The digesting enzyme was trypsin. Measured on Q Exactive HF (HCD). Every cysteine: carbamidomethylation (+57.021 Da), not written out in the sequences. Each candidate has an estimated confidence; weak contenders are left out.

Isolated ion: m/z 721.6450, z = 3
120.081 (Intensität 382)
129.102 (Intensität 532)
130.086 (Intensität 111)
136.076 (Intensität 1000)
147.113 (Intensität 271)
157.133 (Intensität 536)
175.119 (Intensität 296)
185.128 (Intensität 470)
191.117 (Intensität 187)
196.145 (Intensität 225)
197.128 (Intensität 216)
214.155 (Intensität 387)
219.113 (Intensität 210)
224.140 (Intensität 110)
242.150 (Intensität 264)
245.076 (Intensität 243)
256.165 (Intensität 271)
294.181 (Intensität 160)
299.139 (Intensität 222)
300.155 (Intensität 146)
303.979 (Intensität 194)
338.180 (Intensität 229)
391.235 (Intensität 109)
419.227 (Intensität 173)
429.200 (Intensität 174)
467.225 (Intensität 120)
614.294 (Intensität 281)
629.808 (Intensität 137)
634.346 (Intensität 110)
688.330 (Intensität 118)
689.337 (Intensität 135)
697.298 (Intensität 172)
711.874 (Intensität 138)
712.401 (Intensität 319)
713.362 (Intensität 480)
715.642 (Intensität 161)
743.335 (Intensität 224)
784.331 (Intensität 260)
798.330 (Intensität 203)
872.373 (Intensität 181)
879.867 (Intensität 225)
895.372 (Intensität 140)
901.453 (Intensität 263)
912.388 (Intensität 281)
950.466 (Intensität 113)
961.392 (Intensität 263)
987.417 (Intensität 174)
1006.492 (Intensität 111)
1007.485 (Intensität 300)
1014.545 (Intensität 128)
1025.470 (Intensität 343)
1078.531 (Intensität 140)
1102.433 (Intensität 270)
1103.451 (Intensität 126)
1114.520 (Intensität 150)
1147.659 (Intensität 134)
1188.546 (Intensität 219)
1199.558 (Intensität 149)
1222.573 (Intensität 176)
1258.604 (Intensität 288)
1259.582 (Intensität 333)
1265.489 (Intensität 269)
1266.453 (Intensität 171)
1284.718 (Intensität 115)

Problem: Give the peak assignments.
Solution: y1+ (175.119), y2+ (338.180), y3+ (467.225), y4+ (614.294), y5+ (743.335), y6+ (872.373), y8+ (1102.433), y9+ (1265.489), y10++ (697.298), y12++ (798.330), y13++ (879.867), y14++ (961.392), b2+ (242.150), y4-NH3++ (299.139), b2-H2O+ (224.140), a2+ (214.155), p-H2O+++ (715.642), immonium F (120.081), immonium Y (136.076)

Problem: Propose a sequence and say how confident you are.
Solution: QIYYSDKYDDEEFEYR
Match probability: 99%
Competing matches: none in contention
Likely interfering peptide: IAAYLQSDQFCK [z=2] - y1+ (147.113), b2+ (185.128), b3+ (256.165), b4+ (419.227), y6+ (784.331), y7+ (912.388), y8+ (1025.470)